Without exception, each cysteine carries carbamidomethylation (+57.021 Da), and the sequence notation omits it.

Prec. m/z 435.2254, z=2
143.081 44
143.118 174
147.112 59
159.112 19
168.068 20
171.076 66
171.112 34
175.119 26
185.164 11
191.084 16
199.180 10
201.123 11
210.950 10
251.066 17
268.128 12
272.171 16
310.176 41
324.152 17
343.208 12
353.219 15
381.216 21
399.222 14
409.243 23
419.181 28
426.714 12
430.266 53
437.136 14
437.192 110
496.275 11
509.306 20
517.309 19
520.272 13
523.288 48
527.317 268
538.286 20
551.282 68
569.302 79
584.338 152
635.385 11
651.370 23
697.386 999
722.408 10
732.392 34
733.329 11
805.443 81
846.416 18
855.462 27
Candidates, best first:
* M[Oxidation]ALEVYK, probability 90%
PTMs: oxidation on M1; Molecular formula: C39H64N8O12S; Monoisotopic mass: 868.4364 Da; Backbone bonds with an ion: 6 of 6; From protein: C4b-binding protein alpha chain (C4BPA, P04003); Location: 567-573; Observed mass: 868.436 Da; Residues whose order the peaks leave open: none
Peak assignments: y(1) 147.11, y(2) 310.18, y(3) 409.24, y(4) 538.29, y(5) 651.37, y(6) 722.41, y(4)-H2O 520.27, b(5)-CH4SO 496.28, a(2) 191.08, precursor-NH3²⁺ 426.71

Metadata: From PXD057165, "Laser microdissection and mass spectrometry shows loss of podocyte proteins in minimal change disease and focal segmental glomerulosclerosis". The material is from Homo sapiens. The sample: material: kidney glomeruli (laser-microdissected, FFPE biopsy); clinical group: membranous nephropathy. Proteins were digested with trypsin. MS used: Q Exactive.